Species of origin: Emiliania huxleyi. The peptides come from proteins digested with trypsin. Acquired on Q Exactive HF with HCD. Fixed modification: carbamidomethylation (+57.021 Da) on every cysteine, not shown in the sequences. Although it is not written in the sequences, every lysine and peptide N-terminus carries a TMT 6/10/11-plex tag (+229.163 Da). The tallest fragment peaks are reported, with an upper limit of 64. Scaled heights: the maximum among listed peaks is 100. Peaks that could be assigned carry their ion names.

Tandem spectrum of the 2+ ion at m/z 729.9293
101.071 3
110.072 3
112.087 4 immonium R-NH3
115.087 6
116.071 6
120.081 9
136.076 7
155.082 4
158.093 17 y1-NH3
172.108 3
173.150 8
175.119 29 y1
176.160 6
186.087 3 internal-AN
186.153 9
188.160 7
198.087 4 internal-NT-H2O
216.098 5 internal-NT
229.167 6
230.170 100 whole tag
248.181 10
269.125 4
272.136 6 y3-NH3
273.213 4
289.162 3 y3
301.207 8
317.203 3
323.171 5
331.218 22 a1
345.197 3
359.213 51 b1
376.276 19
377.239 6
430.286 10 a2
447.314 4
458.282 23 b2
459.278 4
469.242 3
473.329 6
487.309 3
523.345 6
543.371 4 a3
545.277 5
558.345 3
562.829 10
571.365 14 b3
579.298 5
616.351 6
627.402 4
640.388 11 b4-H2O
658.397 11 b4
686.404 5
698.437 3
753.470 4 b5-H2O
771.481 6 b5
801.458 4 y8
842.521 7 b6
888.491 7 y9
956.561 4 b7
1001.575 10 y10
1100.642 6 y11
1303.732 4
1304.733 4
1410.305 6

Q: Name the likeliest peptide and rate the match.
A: EVISLANTIGGR
Certainty: 99%
Close rivals: -

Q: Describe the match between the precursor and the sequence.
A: Theoretical m/z 729.9275; mass error +2.4 ppm.

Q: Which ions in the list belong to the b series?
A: b1, b2, b3, b4, b5, b6 and b7.

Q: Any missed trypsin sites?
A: None present.

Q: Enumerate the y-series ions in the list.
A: y1, y3, y8, y9, y10 and y11.